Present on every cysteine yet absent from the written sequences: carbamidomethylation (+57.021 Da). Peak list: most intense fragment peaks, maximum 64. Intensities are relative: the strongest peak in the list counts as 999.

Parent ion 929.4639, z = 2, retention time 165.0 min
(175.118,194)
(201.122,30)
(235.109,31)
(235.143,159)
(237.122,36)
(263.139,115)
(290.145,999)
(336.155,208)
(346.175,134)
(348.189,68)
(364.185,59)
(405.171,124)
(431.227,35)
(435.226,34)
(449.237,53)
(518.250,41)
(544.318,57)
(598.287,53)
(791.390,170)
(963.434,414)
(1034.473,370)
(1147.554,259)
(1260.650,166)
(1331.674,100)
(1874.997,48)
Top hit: YVTYAILAGDSSVLDDR
Reliability: very strong, 99%
Formula: C82H128N20O29
Explained intensity: 94%
Measured neutral mass: 1856.913 Da
Annotation: 175.118: y1; 290.145: y2; 405.171: y3; 518.250: y4; 791.390: y7; 963.434: y9; 1034.473: y10; 1147.554: y11; 1260.650: y12; 1331.674: y13; 263.139: b2; 364.185: b3; 598.287: b5; 346.175: b3-18; 235.143: a2; 201.122: int(VT); 336.155: int(TYA); 348.189: int(YAI); 449.237: int(TYAI)

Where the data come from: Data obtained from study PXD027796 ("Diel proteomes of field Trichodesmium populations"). The sample: organism: Trichodesmium; material: colonies of mixed morphology; setting: open ocean surface, subtropical Atlantic; extract: SDS protein extract, tryptic digest. Protease: trypsin. Instrument used: Q Exactive HF.